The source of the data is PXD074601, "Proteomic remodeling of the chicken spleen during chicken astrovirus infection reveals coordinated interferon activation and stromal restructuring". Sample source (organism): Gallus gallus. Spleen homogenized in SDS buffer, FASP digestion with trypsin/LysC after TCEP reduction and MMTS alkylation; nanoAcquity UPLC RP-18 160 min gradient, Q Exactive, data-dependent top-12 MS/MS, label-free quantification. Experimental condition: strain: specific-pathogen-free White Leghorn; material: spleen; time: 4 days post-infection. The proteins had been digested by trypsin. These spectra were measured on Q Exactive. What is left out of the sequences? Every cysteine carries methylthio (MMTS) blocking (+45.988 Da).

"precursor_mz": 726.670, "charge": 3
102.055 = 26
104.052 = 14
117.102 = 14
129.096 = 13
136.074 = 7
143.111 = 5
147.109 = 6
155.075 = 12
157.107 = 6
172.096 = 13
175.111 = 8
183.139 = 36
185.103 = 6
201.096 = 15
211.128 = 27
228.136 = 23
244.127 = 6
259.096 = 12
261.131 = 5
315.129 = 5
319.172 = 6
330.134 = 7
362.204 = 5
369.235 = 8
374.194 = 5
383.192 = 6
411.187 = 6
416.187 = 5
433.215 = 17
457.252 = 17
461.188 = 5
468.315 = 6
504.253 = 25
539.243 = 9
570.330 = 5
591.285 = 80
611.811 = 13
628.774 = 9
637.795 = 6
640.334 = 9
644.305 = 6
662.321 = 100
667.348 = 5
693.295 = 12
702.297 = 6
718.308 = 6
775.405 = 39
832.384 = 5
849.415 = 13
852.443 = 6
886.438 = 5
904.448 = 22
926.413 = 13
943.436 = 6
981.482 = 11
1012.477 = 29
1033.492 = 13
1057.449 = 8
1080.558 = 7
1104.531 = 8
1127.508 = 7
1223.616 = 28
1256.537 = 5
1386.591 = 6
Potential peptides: {"QADLEKEEMAEELASANSGR": 0.99}
Modified residues: none
Formula: C87H144N26O37S
Monoisotopic mass: 2176.9906 Da
Matched intensity: 52%
Protein match: Myosin-11 (MYH11, P10587)
Organism: Gallus gallus
What each peak is:
- 319.172: y3
- 433.215: y4
- 504.253: y5
- 591.285: y6
- 662.321: y7
- 775.405: y8
- 904.448: y9
- 1033.492: y10
- 1104.531: y11
- 315.129: b3
- 943.436: b8
- 702.297: b12(2+)
- 157.107: y1-H2O
- 416.187: y4-NH3
- 644.305: y7-H2O
- 886.438: y9-H2O
- 411.187: b4-NH3
- 539.243: b5-H2O
- 926.413: b8-NH3
- 1057.449: b9-NH3
- 1127.508: b10-H2O
- 1256.537: b11-H2O
- 628.774: b11-H2O(2+)
- 693.295: b12-H2O(2+)
- 102.055: imm(E)
- 104.052: imm(M)
Probably co-isolated: GNPTVEVDLYTNK [z=2] - y3 362.204, y7 852.443, y8 981.482, y9 1080.558